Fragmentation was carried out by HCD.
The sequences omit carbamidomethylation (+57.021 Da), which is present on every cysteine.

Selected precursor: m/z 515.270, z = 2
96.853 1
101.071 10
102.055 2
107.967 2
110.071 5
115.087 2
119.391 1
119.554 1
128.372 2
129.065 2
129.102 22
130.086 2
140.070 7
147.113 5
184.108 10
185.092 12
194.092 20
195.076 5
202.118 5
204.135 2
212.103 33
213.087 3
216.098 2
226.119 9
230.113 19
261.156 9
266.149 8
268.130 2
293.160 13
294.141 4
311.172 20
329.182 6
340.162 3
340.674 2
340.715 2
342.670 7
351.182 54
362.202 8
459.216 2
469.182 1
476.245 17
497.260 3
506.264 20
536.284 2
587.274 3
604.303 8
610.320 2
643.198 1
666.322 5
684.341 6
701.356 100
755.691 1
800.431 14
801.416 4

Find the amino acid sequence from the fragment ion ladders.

For precursor m/z 515.270 and charge 2+: neutral mass 1028.525 Da.

For the y series, read from the C-terminus and start from water plus a proton (19.018):
y1 147.113: +128.095 = K
y2 204.135: +57.022 = G
y3 261.156: +57.021 = G
y4 362.202: +101.046 = T
y5 476.245: +114.043 = N
y6 604.303: +128.058 = Q
y7 701.356: +97.053 = P
y8 800.431: +99.075 = V
From the final y ion to the whole peptide (MH+): 229.10 = maybe Q + T; order not shown

b ions, from the N-terminus, starting at a proton (1.007):
b2 230.113: +229.106 = maybe Q + T; order not shown
b3 329.182: +99.069 = V

The steps fix {229.106}VPQNTGGK, where a mass stands for residues that they leave open.

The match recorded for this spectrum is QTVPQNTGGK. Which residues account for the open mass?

QT weighs 229.106, for the gap of 229.106.
Whole peptide: calculated 1028.525 Da, measured 1028.525.

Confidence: near certain
Ion assignments: a1 = 101.07; y1-H2O = 129.10; y1-NH3 = 130.09; y1 = 147.11; a2 = 202.12; y2 = 204.14; b2-H2O = 212.10; b2-NH3 = 213.09; internal NT = 216.10; internal PQ = 226.12; b2 = 230.11; y3 = 261.16; y6-NH3^2+ = 294.14; b3-H2O = 311.17; b3 = 329.18; internal PQN = 340.16; y7-NH3^2+ = 342.67; y7^2+ = 351.18; y4 = 362.20; y5-NH3 = 459.22; y5 = 476.25; prec-H2O^2+ = 506.26; b5-H2O = 536.28; y6-NH3 = 587.27; y6 = 604.30; y7 = 701.36; y8 = 800.43